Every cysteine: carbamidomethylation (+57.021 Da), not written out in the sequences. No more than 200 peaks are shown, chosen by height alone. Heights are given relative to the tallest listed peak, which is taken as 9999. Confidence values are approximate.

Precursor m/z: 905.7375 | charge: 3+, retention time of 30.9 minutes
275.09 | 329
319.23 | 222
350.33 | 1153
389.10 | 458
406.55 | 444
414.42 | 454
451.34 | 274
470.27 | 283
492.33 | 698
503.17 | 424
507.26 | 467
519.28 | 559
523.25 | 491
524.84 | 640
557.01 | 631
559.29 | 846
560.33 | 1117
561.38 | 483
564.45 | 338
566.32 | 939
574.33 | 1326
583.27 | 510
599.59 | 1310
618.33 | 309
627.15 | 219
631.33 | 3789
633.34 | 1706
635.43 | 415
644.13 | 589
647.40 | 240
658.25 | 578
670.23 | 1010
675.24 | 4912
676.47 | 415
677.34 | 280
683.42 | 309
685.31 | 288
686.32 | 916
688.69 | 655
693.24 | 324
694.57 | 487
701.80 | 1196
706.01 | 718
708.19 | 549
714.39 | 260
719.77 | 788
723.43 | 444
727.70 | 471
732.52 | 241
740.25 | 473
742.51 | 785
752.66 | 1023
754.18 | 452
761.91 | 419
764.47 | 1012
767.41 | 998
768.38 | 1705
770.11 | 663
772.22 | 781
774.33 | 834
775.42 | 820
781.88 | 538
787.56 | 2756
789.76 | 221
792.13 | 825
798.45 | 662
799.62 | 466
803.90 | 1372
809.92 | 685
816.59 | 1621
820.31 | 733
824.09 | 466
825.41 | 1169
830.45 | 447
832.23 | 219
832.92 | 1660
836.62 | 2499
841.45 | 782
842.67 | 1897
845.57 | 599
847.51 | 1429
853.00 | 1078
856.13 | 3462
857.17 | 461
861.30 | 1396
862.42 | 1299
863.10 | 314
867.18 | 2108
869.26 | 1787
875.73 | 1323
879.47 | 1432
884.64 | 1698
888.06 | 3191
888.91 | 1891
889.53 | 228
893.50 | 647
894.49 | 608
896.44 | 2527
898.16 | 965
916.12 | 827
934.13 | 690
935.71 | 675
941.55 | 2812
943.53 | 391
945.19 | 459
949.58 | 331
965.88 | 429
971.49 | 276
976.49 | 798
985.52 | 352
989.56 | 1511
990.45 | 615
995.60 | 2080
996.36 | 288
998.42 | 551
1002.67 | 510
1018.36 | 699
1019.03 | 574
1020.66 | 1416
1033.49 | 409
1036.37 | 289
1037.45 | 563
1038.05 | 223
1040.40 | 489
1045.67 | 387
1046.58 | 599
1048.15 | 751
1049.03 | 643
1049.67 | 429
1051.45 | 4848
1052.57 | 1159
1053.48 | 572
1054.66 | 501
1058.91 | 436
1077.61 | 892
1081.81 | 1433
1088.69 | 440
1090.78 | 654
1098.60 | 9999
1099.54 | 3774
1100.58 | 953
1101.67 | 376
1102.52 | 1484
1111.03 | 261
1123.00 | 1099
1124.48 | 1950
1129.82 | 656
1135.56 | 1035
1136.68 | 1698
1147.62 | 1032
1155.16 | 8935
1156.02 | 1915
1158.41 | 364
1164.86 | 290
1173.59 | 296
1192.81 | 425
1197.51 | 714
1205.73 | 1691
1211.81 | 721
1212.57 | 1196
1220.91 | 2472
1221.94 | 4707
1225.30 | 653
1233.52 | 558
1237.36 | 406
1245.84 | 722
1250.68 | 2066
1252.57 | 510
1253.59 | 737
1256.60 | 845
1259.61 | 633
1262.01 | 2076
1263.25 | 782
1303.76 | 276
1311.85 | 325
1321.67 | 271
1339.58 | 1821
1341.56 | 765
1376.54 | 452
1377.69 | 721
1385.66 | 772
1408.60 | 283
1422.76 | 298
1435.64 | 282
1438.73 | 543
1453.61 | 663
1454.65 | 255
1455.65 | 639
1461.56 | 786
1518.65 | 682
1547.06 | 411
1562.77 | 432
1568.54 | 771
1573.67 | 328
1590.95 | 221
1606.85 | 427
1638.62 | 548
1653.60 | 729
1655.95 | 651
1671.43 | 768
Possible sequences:
#1 NCMLTTLCCGKNPLGDDEASATASK as its M+1 isotope (prob. 45%)
#2 NCMLTTLCCGKN(deam)PLGDDEASATASK (prob. 45%)
Observed mass: 2714.191 Da (M+1 peak)
Peaks accounted for, taking the likeliest candidate:
| m/z | ion |
|---|---|
| 275.09 | b2 |
| 519.28 | b4 |
| 564.45 | y6 |
| 631.33 | y13^2 |
| 635.43 | y7 |
| 670.23 | b11^2 |
| 752.66 | y15^2 |
| 764.47 | y8 |
| 879.47 | y9 |
| 1051.45 | y11 |
| 1052.57 | y11 isotope |
| 1098.60 | y21^2 |
| 1155.16 | y22^2 or b21^2 |
| 1205.73 | b22^2 |
| 1220.91 | y23^2 |
| 1339.58 | b11 |
| 1453.61 | b12 |
| 1454.65 | b12 isotope |

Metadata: The sample was sourced from Rattus norvegicus. Recorded for this sample: strain: Brown Norway; material: retina. Protease for the digest: trypsin. Source instrument: LTQ Orbitrap Velos. Expect fragment mass errors of up to 0.5 m/z.